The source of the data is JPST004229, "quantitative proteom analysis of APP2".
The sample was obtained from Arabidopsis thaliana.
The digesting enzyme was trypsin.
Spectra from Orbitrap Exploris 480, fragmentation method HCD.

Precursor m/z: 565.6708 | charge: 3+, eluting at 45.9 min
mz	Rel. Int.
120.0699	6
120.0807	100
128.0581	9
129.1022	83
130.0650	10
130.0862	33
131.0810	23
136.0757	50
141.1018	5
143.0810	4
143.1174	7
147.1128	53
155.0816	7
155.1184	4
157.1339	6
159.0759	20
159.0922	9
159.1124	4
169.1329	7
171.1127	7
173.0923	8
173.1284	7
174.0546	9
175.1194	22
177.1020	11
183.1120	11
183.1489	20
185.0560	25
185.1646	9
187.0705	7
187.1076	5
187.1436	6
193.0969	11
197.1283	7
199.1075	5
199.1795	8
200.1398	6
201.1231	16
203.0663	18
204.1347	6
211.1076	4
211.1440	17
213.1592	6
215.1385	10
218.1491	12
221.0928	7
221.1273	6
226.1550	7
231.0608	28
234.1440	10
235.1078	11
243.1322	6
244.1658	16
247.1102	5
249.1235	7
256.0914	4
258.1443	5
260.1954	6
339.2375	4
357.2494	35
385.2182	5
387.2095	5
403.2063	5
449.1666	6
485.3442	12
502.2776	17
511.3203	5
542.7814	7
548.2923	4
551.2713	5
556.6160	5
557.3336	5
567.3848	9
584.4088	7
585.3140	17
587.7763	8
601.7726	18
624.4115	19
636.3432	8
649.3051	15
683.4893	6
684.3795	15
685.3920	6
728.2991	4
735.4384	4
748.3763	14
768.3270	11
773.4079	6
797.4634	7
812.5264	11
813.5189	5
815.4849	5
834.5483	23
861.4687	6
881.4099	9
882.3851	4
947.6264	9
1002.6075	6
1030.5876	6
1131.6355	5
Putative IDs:
* KPLITAPLIVM(+15.99)VNNR (fairly high)
Modifications: oxidation on M11 | Formula: C76H135N21O20S | Bonds covered: 9 of 14
Annotation: 175.1194 y1; 218.1491 b4-NH3++; 226.1550 b2; 339.2375 b3; 403.2063 y3; 502.2776 y4; 585.3140 y5-CH4SO; 624.4115 b6; 649.3051 y5; 684.3795 y6-CH4SO; 735.4384 y13++; 748.3763 y6; 797.4634 y7-CH4SO; 834.5483 b8; 861.4687 y7; 947.6264 b9